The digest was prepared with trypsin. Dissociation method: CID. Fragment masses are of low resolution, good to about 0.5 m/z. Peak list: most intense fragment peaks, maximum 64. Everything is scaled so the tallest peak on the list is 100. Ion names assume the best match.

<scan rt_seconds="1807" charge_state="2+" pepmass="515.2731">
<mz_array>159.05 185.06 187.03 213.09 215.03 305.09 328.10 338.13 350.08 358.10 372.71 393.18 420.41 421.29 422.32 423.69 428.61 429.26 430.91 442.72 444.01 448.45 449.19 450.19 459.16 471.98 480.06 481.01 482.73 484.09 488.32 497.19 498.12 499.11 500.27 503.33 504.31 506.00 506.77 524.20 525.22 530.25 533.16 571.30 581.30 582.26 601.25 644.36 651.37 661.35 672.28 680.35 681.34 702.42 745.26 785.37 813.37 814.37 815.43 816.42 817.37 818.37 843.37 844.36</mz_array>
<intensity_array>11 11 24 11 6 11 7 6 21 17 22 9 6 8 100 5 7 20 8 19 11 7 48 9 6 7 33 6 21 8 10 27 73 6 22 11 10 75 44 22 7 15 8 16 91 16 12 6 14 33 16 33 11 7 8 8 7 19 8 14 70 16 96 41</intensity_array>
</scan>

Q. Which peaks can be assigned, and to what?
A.
- y4, 358.10
- y5, 429.26
- y5 2+, 215.03
- y6, 500.27
- y7, 571.30
- y8, 702.42
- y9, 817.37
- b2, 213.09
- b3, 328.10
- b4, 459.16
- b5, 530.25
- b6, 601.25
- b7, 672.28
- a2, 185.06
- a7, 644.36
- parent-H2O 2+, 506.00
- y9 iso1, 818.37

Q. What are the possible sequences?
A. IVDMAAAPGGK (almost certain)

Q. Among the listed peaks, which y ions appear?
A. y4, y5, y6, y7, y8 and y9.

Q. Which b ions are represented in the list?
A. b2, b3, b4, b5, b6 and b7.

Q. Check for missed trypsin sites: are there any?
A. There are none.